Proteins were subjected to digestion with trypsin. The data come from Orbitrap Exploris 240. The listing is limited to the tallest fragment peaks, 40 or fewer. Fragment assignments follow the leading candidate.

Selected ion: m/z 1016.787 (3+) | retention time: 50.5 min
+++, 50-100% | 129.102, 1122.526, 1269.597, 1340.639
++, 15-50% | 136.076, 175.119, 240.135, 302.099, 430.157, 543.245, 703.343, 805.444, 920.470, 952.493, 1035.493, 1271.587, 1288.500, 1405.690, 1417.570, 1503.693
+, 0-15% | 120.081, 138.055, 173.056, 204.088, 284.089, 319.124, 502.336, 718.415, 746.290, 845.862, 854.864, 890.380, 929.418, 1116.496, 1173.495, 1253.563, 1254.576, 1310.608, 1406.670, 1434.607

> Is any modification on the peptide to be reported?
The answer is no.

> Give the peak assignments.
y1 = 175.119, y4 = 502.336, y6 = 718.415, y7 = 805.444, y8 = 920.470, y9 = 1035.493, y10 = 1122.526, y11 = 1269.597, y12 = 1340.639, y13 = 1503.693, y21 2+ = 1253.563, b2 = 173.056, b3 = 302.099, b4 = 430.157, b5 = 543.245, b8 = 929.418, b10 = 1173.495, b11 = 1288.500, b12 = 1417.570, b14 2+ = 854.864, b15 2+ = 890.380, y19-NH3 2+ = 1116.496, b3-H2O = 284.089, b14-H2O 2+ = 845.862, immonium F = 120.081, immonium Y = 136.076

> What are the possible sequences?
  DGEQIEKEEDDEKYAFSDDSSELTIR (confidence 99%)

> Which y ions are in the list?
y1, y4, y6, y7, y8, y9, y10, y11, y12, y13 and y21.

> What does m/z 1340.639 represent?
You are looking at y12 at m/z 1340.639, which corresponds to the last 12 residues (AFSDDSSELTIR), charge 1+.